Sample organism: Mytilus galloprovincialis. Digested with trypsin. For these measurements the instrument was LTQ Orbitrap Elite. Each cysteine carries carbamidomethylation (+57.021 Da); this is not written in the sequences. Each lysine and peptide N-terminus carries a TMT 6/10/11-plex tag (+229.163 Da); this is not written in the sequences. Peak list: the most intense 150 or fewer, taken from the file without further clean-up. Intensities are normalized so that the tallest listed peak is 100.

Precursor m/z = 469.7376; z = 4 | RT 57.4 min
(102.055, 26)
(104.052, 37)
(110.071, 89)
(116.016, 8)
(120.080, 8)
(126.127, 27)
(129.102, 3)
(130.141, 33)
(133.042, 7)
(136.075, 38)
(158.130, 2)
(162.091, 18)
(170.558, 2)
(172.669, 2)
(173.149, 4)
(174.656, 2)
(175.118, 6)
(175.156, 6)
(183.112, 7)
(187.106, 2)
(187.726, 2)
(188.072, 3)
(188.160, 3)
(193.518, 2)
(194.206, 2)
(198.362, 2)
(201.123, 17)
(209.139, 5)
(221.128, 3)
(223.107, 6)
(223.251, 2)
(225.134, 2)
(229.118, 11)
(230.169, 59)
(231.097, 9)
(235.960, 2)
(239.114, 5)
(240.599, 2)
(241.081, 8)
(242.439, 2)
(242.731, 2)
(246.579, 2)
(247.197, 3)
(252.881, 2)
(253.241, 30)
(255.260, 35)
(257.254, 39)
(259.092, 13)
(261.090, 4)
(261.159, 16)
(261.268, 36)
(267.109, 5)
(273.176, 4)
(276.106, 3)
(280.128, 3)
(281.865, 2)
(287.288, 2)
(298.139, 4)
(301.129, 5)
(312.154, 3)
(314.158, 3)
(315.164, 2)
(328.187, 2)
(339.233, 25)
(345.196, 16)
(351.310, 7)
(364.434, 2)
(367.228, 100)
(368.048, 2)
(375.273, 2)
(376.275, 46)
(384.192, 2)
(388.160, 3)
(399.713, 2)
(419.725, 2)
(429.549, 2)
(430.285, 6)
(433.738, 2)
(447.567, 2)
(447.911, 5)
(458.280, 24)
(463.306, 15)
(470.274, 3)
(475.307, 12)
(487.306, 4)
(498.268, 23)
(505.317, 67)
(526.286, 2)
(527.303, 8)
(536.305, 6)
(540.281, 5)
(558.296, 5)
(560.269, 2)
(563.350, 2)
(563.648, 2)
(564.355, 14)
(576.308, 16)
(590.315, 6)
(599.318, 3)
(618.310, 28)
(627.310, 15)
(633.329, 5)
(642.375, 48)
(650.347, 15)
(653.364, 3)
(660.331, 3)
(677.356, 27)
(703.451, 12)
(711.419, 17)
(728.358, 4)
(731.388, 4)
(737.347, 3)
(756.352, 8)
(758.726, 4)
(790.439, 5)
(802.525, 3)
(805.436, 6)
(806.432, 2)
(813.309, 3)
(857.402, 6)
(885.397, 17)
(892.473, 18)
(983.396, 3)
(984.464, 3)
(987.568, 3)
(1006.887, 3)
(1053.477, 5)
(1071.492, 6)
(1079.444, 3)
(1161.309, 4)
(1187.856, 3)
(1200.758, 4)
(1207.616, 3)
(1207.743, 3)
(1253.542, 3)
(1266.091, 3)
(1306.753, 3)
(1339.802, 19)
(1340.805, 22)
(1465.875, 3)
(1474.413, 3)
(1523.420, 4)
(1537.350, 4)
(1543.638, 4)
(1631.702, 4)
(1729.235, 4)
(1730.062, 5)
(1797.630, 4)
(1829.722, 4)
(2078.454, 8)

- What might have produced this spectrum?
  HMEEEVSYHEK [0.99]

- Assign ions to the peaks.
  [(376.275, "y1"), (505.317, "y2"), (642.375, "y3"), (805.436, "y4"), (892.473, "y5"), (367.228, "b1"), (498.268, "b2"), (627.310, "b3"), (314.158, "b3++"), (756.352, "b4"), (885.397, "b5"), (984.464, "b6"), (1071.492, "b7"), (487.306, "y2-H2O"), (1053.477, "b7-H2O"), (339.233, "a1"), (599.318, "a3"), (728.358, "a4"), (857.402, "a5"), (187.106, "internal-VS"), (201.123, "internal-EV-CO"), (229.118, "internal-EV"), (231.097, "internal-EE-CO"), (239.114, "internal-HE-CO"), (241.081, "internal-EE-H2O"), (259.092, "internal-EE"), (261.090, "internal-ME"), (267.109, "internal-HE"), (301.129, "internal-YH"), (388.160, "internal-SYH"), (102.055, "immonium E"), (104.052, "immonium M"), (110.071, "immonium H"), (136.075, "immonium Y"), (230.169, "whole tag"), (126.127, "tag reporter"), (130.141, "tag reporter"), (806.432, "y4 isotope")]